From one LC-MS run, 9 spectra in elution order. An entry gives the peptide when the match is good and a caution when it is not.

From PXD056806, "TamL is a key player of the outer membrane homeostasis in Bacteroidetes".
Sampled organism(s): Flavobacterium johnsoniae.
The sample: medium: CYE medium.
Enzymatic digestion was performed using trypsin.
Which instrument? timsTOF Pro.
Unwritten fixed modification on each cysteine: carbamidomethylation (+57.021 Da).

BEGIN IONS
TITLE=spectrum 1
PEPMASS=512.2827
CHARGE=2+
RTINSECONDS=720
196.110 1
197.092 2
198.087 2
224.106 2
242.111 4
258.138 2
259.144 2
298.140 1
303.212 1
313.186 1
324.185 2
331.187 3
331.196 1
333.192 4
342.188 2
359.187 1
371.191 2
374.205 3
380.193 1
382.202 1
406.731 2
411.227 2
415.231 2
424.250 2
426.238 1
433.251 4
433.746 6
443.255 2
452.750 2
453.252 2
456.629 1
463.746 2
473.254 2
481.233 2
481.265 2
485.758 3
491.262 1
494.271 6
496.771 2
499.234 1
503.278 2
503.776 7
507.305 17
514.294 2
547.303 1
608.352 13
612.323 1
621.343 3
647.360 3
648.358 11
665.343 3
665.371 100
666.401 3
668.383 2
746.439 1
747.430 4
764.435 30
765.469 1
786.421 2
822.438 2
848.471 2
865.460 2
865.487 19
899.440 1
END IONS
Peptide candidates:
  GTTVGTGFKR (confident)
Modifications: none; Formula: C44H74N14O14; Theoretical neutral mass: 1022.5509 Da; Observed mass: 1022.551 Da
Fragment annotation:
  242.11 b3-H2O
  303.21 y2
  324.19 y6-H2O 2+
  331.20 a4
  333.19 y6 2+
  359.19 b4
  374.21 y7-NH3 2+
  424.25 y8-H2O 2+
  433.25 y8 2+
  503.28 precursor-H2O 2+
  503.78 precursor-NH3 2+
  507.31 y4
  608.35 y5
  647.36 y6-H2O
  648.36 y6-NH3
  665.37 y6
  746.44 y7-H2O
  764.44 y7
  848.47 y8-NH3
  865.49 y8

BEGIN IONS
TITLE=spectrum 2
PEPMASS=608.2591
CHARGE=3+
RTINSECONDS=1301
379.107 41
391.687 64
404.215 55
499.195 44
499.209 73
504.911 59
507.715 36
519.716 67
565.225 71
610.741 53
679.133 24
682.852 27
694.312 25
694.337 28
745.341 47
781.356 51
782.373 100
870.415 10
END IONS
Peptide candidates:
  SSDM(ox)KEGGSFSSGFGNGR (tentative)
Observed mass: 1821.755 Da
Fragment annotation:
  565.23 b5
  694.34 y7
  781.36 y8

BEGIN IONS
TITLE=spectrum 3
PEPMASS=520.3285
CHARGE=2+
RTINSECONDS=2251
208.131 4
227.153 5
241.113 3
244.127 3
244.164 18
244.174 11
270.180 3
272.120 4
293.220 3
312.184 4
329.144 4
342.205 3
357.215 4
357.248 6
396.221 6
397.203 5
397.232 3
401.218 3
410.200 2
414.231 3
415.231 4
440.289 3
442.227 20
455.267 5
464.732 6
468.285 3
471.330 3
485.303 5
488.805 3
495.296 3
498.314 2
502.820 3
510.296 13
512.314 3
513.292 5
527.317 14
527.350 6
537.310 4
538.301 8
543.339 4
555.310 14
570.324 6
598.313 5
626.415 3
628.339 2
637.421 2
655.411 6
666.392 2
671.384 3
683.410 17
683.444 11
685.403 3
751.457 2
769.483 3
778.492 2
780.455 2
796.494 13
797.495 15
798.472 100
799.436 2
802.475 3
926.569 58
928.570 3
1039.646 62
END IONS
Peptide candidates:
  LKDGVGLLPK (confident)
Modifications: none; Formula: C48H86N12O13; Theoretical neutral mass: 1038.6437 Da; Observed mass: 1038.642 Da
Fragment annotation:
  244.13 int(KD)
  244.16 y2
  270.18 int(VGL)
  329.14 int(DGVG)
  342.21 b7 2+
  357.22 b3
  357.25 y3
  396.22 b4-H2O
  397.20 b4-NH3
  414.23 b4
  455.27 y9-NH3 2+
  495.30 b5-H2O
  527.35 y5
  570.32 b6
  626.42 y6
  655.41 a7
  666.39 b7-NH3
  683.41 b7
  683.44 y7
  778.49 b8-H2O
  780.46 y8-H2O
  796.49 b8
  798.47 y8
  926.57 y9
  1039.65 precursor

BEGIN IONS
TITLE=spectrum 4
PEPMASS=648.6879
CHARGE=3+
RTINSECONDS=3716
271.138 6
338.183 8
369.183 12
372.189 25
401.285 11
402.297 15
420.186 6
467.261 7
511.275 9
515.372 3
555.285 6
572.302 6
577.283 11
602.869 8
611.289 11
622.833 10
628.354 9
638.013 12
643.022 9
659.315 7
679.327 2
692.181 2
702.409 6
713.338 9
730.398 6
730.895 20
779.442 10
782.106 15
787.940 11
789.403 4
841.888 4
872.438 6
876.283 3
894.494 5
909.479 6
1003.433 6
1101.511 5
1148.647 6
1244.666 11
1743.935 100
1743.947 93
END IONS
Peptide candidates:
  TVGNLSKPEEFNNIIIR (fairly confident)
Modifications: none; Formula: C86H142N24O27; Theoretical neutral mass: 1943.0476 Da; Observed mass: 1943.042 Da
Fragment annotation:
  271.14 int(VGN)
  372.19 b4
  401.29 y3
  467.26 b5-H2O
  572.30 b6
  622.83 y10 2+
  730.40 y12 2+
  779.44 b8-H2O
  1244.67 y10
  1743.94 y15

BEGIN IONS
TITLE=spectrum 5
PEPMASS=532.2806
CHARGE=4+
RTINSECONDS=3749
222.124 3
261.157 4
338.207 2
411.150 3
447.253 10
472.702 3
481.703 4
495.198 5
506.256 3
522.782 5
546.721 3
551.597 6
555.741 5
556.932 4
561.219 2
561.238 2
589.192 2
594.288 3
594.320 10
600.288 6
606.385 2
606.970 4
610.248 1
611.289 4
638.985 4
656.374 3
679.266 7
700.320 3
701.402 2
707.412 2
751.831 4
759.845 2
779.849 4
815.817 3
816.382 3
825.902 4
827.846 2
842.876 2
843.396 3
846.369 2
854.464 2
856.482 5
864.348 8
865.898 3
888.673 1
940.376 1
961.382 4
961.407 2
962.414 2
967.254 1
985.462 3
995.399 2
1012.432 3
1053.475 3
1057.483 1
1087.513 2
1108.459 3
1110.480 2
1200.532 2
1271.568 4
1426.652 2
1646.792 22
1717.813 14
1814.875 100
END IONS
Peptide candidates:
  VLVPANYDREDFIFGKDK (fairly confident)
Modifications: none; Formula: C98H148N24O29; Theoretical neutral mass: 2125.0844 Da; Observed mass: 2125.093 Da
Fragment annotation:
  261.16 int(FI)
  447.25 y4
  594.32 y5
  707.41 y6
  854.46 y7
  1646.79 y13
  1717.81 y14
  1814.88 y15

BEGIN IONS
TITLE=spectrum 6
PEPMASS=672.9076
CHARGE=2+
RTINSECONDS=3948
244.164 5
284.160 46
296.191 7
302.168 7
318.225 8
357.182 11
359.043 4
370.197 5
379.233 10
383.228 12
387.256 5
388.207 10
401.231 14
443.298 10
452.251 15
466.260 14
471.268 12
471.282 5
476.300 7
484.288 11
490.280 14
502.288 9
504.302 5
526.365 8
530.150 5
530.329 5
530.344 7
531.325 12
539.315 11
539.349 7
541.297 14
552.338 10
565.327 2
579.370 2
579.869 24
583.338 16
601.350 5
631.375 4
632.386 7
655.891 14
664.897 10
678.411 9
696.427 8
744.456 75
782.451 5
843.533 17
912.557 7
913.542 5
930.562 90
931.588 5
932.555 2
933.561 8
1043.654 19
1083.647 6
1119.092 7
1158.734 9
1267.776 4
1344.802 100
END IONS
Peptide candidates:
  STLLSVLTSAKPK (confident)
Modifications: none; Formula: C60H109N15O19; Theoretical neutral mass: 1343.8024 Da; Observed mass: 1343.801 Da
Fragment annotation:
  244.16 y2
  284.16 b3-H2O
  302.17 b3
  443.30 y4
  502.29 b5
  530.33 y5
  583.34 b6-H2O
  601.35 b6
  631.38 y6
  696.43 b7-H2O
  744.46 y7
  843.53 y8
  912.56 y9-H2O
  913.54 y9-NH3
  930.56 y9
  1043.65 y10
  1083.65 b11-H2O
  1344.80 precursor

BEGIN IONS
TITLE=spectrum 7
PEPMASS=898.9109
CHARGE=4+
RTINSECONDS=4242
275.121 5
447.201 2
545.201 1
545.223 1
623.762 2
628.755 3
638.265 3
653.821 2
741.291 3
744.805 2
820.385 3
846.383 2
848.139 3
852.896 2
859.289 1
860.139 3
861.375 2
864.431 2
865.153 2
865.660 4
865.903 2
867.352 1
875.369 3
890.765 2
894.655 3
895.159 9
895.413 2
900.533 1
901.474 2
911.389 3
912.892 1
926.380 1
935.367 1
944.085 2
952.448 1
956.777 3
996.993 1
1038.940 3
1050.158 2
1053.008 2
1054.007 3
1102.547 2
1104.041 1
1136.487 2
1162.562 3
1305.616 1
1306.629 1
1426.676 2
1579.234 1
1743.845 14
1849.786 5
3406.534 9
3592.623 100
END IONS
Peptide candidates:
  WPYDYSNPNHDVDFVPQNVPMKEGEEVLHH (fairly confident)
Modifications: none; Formula: C162H226N42O50S; Theoretical neutral mass: 3591.6154 Da; Observed mass: 3591.614 Da
Fragment annotation:
  275.12 y2-H2O
  447.20 b3
  628.76 b10-H2O 2+
  744.81 b12 2+
  820.39 y7
  867.35 b14-NH3 2+
  894.66 precursor-NH3 4+
  926.38 b7
  944.09 b24 3+
  956.78 y25 3+
  1053.01 y18 2+
  1102.55 y19 2+
  1305.62 y11
  1306.63 y11 iso1
  1743.85 y15
  1849.79 b15
  3406.53 y29
  3592.62 precursor

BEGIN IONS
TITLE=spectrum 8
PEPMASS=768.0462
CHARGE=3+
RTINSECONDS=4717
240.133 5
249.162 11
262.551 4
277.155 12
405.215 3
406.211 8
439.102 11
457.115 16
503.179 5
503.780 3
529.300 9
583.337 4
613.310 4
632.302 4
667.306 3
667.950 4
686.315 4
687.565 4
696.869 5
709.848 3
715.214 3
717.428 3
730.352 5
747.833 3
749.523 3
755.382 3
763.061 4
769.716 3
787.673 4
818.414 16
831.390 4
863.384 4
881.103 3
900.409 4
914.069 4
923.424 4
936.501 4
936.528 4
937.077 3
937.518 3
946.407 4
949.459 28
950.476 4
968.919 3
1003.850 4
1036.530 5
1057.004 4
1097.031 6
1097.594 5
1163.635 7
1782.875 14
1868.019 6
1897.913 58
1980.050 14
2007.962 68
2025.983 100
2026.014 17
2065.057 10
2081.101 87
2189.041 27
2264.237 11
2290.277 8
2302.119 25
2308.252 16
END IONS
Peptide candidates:
  IYQDFENDIYNALKEGLEK (fairly confident)
Modifications: none; Formula: C104H156N24O35; Theoretical neutral mass: 2301.1165 Da; Observed mass: 2301.117 Da
Fragment annotation:
  249.16 a2
  277.16 b2
  405.22 b3
  667.31 b5
  696.87 y12 2+
  730.35 y18 3+
  818.41 y14 2+
  949.46 y16 2+
  1782.88 y15
  1897.91 y16
  2007.96 y17-H2O
  2025.98 y17
  2189.04 y18
  2302.12 precursor

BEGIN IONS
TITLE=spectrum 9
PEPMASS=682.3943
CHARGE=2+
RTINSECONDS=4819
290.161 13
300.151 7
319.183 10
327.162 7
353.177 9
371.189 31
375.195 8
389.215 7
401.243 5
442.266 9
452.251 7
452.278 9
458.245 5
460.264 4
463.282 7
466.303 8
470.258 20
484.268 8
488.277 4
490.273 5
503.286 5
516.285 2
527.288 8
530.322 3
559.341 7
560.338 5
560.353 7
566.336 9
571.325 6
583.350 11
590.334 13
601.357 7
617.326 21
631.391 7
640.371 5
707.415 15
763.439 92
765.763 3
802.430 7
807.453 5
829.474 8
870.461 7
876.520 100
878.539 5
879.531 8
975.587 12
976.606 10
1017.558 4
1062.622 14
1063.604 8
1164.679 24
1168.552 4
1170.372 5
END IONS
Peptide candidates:
  SITSVIGFLGEIK (fairly confident)
Modifications: none; Formula: C63H106N14O19; Theoretical neutral mass: 1362.7759 Da; Observed mass: 1362.774 Da
Fragment annotation:
  371.19 b4-H2O
  401.24 int(ITSV)
  470.26 b5-H2O
  488.28 b5
  559.34 y5
  583.35 b6-H2O
  601.36 b6
  640.37 b7-H2O
  763.44 y7
  876.52 y8
  975.59 y9
  1062.62 y10